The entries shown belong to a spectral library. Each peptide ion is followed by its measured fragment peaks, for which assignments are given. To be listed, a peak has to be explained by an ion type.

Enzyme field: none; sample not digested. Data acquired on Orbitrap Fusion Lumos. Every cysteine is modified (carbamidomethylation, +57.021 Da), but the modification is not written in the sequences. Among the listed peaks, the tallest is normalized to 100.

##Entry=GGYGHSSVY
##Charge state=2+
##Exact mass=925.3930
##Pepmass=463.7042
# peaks
peak 110.0712 7 = imm. H / peak 115.0500 3 = b2 / peak 136.0755 70 = imm. Y / peak 182.0807 100 = y1 / peak 195.0871 3 = internal-GH / peak 281.1487 2 = y2 /
peak 444.1974 9 = a5 / peak 472.1921 12 = b5 / peak 531.2298 3 = a6 / peak 541.2136 3 = b6-H2O / peak 559.2241 14 = b6 / peak 618.2599 7 = a7 /
peak 628.2449 36 = b7-H2O / peak 631.2814 3 = y6-H2O / peak 646.2540 26 = b7 / peak 649.2889 2 = y6 / peak 717.3263 50 = a8 / peak 727.3139 36 = b8-H2O /
peak 745.3225 19 = b8
Match confidence: 99%

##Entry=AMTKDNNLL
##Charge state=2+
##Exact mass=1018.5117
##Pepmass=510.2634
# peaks
peak 104.0527 2 = imm. M / peak 132.1017 11 = y1 / peak 175.0896 24 = a2 / peak 203.0844 9 = b2 / peak 230.1491 3 = internal-TK / peak 245.1850 5 = y2 /
peak 344.1189 2 = internal-DNN / peak 379.1667 4 = b7-H2O²⁺ / peak 379.6591 3 = b7-NH3²⁺ / peak 472.2128 2 = internal-KDNN / peak 547.2531 3 = b5 / peak 661.2959 12 = b6 /
peak 699.3657 2 = y6-NH3 / peak 716.3926 4 = y6 / peak 747.3422 3 = a7 / peak 757.3265 7 = b7-H2O / peak 758.3126 17 = b7-NH3 / peak 775.3382 100 = b7 /
peak 800.4137 15 = y7-NH3 / peak 817.4406 28 = y7 / peak 860.4257 8 = a8 / peak 870.4117 3 = b8-H2O / peak 871.3958 5 = b8-NH3 / peak 888.4213 8 = b8 /
peak 948.4785 2 = y8
Match confidence: 99%

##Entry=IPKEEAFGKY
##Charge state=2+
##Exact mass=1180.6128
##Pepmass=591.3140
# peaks
peak 120.0802 2 = imm. F / peak 136.0749 3 = imm. Y / peak 182.0802 3 = y1 / peak 183.1485 3 = a2 / peak 186.1231 4 = internal-GK / peak 211.1433 2 = b2 /
peak 226.1541 6 = internal-PK / peak 310.1746 2 = y2 / peak 367.1953 4 = y3 / peak 486.2428 5 = y8²⁺ / peak 500.7762 4 = b9²⁺ / peak 525.7635 3 = y9-H2O²⁺ /
peak 585.3005 2 = y5 / peak 702.3461 6 = internal-PKEEAF / peak 714.3446 3 = y6 / peak 815.4264 9 = b7 / peak 843.3822 8 = y7 / peak 872.4520 4 = b8 /
peak 971.4788 14 = y8 / peak 1068.5338 100 = y9
Match confidence: 99%

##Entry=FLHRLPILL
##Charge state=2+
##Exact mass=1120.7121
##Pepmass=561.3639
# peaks
peak 110.0707 7 = imm. H / peak 120.0805 17 = imm. F / peak 132.1016 12 = y1 / peak 233.1634 14 = a2 / peak 245.1849 9 = y2 / peak 261.1584 5 = b2 /
peak 334.2041 4 = b5²⁺ / peak 398.2170 4 = b3 / peak 487.8273 4 = y8²⁺ / peak 554.3186 5 = b4 / peak 667.4009 17 = b5 / peak 764.4532 33 = b6 /
peak 849.5417 45 = a7 / peak 861.5652 57 = y7 / peak 877.5376 100 = b7 / peak 990.6220 40 = b8
Match confidence: 99%

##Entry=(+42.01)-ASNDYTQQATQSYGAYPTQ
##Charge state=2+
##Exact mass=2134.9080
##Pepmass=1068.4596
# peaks
peak 130.0492 5 = y1-NH3 / peak 136.0750 6 = imm. Y / peak 147.0758 18 = y1 / peak 171.1119 4 = internal-PT-CO / peak 199.1068 9 = internal-PT / peak 230.1123 4 = y2-H2O /
peak 248.1231 22 = y2 / peak 292.1268 2 = internal-YGA / peak 315.1317 2 = b3 / peak 317.1074 10 = internal-SND / peak 327.1640 7 = y3-H2O / peak 345.1753 100 = y3 /
peak 429.2084 3 = internal-TQQA / peak 430.1542 20 = b4 / peak 508.2385 26 = y4 / peak 593.2191 11 = b5 / peak 676.2575 6 = b6-H2O / peak 694.2688 10 = b6 /
peak 799.3632 5 = y7 / peak 804.3187 5 = b7-H2O / peak 886.3906 3 = y8 / peak 932.3797 4 = b8-H2O / peak 950.3847 7 = b8 / peak 1003.4127 2 = b9-H2O /
peak 1004.4018 4 = b9-NH3 / peak 1021.4186 30 = b9
Match confidence: 99%